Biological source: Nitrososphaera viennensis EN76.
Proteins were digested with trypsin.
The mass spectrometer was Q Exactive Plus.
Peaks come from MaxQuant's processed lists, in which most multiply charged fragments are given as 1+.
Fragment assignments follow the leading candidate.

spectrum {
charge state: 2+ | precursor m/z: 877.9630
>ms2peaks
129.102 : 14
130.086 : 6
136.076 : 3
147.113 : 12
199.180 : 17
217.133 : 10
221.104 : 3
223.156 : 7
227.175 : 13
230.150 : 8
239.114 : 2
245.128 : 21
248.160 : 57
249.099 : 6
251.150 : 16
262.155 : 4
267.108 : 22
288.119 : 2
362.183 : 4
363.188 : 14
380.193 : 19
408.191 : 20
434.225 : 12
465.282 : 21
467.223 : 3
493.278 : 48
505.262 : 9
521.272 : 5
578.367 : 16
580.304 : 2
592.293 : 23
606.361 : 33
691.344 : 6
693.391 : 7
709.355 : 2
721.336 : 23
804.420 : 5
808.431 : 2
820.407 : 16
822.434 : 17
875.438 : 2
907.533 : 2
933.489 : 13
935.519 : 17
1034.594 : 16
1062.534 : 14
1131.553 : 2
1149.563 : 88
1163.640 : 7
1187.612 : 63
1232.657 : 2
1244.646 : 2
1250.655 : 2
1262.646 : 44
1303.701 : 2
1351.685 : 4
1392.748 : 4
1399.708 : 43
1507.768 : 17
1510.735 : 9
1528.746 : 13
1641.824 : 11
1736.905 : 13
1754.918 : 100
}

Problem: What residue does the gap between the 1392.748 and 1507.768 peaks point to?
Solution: The gap amounts to 115.020; the matching residue is aspartate (D) at residue mass 115.027.

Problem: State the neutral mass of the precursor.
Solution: The calculation (m/z − 1.00728) × 2 returns 1753.911 Da.

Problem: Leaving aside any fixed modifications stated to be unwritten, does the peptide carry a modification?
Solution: Modifications to report: none.

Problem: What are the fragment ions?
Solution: 129.102 is y1-H2O, 130.086 is y1-NH3, 147.113 is y1, 199.180 is a2, 223.156 is int. HL-CO, 227.175 is b2, 230.150 is y2-H2O, 239.114 is int. EH-CO, 248.160 is y2, 249.099 is int. EH-H2O, 251.150 is int. HL, 267.108 is int. EH, 288.119 is int. ESA, 362.183 is int. LEH-H2O, 363.188 is y3, 380.193 is int. LEH, 434.225 is y4, 465.282 is a4, 467.223 is int. EHLS, 493.278 is b4, 505.262 is y5, 578.367 is a5, 592.293 is y6, 606.361 is b5, 691.344 is y13-H2O(2+), 693.391 is b6, 721.336 is y7, 804.420 is b7-H2O, 820.407 is y8, 822.434 is b7, 933.489 is y9, 935.519 is b8, 1034.594 is b9, 1062.534 is y10, 1131.553 is y11-H2O, 1149.563 is y11, 1163.640 is b10, 1232.657 is b11-H2O, 1244.646 is y12-H2O, 1250.655 is b11, 1262.646 is y12, 1303.701 is b12-H2O, 1392.748 is b13, 1399.708 is y13, 1507.768 is b14, 1510.735 is y14-H2O, 1528.746 is y14, 1641.824 is y15, 1754.918 is precursor

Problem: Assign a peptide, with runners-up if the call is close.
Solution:
1. ILEHLSELVESAADTK 99%

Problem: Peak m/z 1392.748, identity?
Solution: m/z 1392.748, ion b13, the first 13 residues (ILEHLSELVESAA), charge 1+.

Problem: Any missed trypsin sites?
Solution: None present.